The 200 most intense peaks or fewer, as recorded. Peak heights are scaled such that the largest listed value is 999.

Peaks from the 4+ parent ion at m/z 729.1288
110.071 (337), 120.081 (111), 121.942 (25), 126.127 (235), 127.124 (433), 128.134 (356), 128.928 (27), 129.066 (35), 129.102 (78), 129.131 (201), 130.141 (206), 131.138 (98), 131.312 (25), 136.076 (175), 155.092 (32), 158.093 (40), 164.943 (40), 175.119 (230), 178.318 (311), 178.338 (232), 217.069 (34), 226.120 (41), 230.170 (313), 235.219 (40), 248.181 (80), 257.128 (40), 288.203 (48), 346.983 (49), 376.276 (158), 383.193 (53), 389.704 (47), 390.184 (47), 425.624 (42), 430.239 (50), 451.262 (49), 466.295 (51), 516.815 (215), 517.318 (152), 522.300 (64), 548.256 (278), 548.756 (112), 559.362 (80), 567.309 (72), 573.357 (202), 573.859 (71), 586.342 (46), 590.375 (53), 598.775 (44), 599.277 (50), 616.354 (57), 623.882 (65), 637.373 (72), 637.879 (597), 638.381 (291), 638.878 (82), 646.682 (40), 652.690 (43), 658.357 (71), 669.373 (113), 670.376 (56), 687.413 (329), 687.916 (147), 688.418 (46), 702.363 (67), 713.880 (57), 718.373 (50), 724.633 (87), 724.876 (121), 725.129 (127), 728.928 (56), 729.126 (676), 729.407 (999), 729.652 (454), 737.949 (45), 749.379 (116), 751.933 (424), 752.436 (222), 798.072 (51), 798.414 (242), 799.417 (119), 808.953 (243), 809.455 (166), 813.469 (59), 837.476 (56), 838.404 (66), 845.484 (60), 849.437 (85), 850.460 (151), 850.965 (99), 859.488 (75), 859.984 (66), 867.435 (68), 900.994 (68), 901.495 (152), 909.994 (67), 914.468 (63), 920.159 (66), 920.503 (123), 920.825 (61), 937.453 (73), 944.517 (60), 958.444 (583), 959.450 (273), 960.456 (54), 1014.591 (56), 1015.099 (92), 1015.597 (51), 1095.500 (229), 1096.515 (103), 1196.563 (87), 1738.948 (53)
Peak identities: 175.119 -> y_1, 288.203 -> y_2, 451.262 -> y_3, 522.300 -> y_4, 669.373 -> y_5, 798.414 -> y_6, 958.444 -> y_7, 1095.500 -> y_8, 548.256 -> y_8^2, 1196.563 -> y_9, 598.775 -> y_9^2, 466.295 -> b_4^2, 516.815 -> b_5^2, 573.357 -> b_6^2, 637.879 -> b_7^2, 687.413 -> b_8^2, 751.933 -> b_9^2, 808.953 -> b_10^2, 859.488 -> b_11^2, 909.994 -> b_12^2, 652.690 -> b_13^3, 798.072 -> b_16^3, 158.093 -> y_1-17, 900.994 -> b_12-18^2, 901.495 -> b_12-17^2, 724.633 -> parent-18^4, 724.876 -> parent-17^4, 729.126 -> parent^4, 110.071 -> Imm-H, 120.081 -> Imm-F, 136.076 -> Imm-Y, 230.170 -> tag ion, 126.127 -> reporter ion, 127.124 -> reporter ion, 128.134 -> reporter ion, 129.131 -> reporter ion, 130.141 -> reporter ion, 131.138 -> reporter ion, 517.318 -> b_5^2 iso1, 548.756 -> y_8^2 iso1, 573.859 -> b_6^2 iso1, 599.277 -> y_9^2 iso1, 638.381 -> b_7^2 iso1, 638.878 -> b_7^2 iso2, 670.376 -> y_5 iso1, 687.916 -> b_8^2 iso1, 688.418 -> b_8^2 iso2, 725.129 -> parent-17^4 iso1, 752.436 -> b_9^2 iso1, 799.417 -> y_6 iso1, 809.455 -> b_10^2 iso1, 859.984 -> b_11^2 iso1, 959.450 -> y_7 iso1, 960.456 -> y_7 iso2
Matches:
- (tmt)-TK(tmt)WGTIEVENTTHC(cam)EFAYLR | 99%
Elemental formula: C125[13C]8H203N31[15N]2O38S
Calculated monoisotopic mass: 2912.4897 Da
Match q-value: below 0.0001
Source protein: Septin-9 (SEPTIN9, Q9UHD8)
Residues: 518-537
Protein's organism: Homo sapiens
Order not fixed by the main ion series: T1-G4

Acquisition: Organism(s): Homo sapiens. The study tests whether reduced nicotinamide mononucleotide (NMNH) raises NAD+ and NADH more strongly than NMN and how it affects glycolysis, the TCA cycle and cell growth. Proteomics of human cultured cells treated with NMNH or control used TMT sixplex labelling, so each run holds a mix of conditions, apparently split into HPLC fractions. Experimental condition: material: cultured cells. Proteins were digested with trypsin. Which instrument and fragmentation? Orbitrap Fusion Lumos and HCD.